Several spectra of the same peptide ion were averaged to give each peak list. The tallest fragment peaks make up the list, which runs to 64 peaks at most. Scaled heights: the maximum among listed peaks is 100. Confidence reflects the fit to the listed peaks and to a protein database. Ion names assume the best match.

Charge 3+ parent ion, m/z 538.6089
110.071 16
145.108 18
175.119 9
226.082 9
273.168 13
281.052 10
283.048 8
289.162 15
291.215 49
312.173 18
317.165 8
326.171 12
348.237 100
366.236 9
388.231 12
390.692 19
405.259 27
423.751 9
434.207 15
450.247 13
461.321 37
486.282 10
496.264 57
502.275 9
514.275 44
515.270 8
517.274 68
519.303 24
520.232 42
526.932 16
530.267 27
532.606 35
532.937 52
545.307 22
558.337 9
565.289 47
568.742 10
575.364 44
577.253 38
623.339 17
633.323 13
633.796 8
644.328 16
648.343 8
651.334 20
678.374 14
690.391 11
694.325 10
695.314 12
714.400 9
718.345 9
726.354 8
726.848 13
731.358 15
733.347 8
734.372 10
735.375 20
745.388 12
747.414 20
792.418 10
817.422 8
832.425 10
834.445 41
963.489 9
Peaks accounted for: 291.215: y1, 348.237: y2, 461.321: y3, 575.364: y4, 690.391: y5, 747.414: y6, 834.445: y7, 963.489: y8, 273.168: b1, 514.275: b4, 651.334: b5, 326.171: b5(2+), 390.692: b6(2+), 434.207: b7(2+), 520.232: b9(2+), 577.253: b10(2+), 633.796: b11(2+), 558.337: y4-17, 817.422: y7-17, 496.264: b4-18, 633.323: b5-18, 317.165: b5-18(2+), 568.742: b10-17(2+), 486.282: a4, 623.339: a5, 532.606: prec-18(3+), 532.937: prec-17(3+), 110.071: immonium H, 145.108: cleaved tag, 515.270: b4 M+1
Possible identities:
1. (+144.10)-QGPSHESGDNLGK(+144.10) 0.99
Modified residues: an iTRAQ 4-plex tag on the N-terminus and an iTRAQ 4-plex tag on K13
Formula: C61[13C]6H108N20[15N]2O24
Calculated monoisotopic mass: 1612.8049 Da
Explained intensity: 59%
Backbone bonds with an ion: 10 of 12

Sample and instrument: Species sampled: Plasmodium falciparum. The spectra were recorded with HCD fragmentation.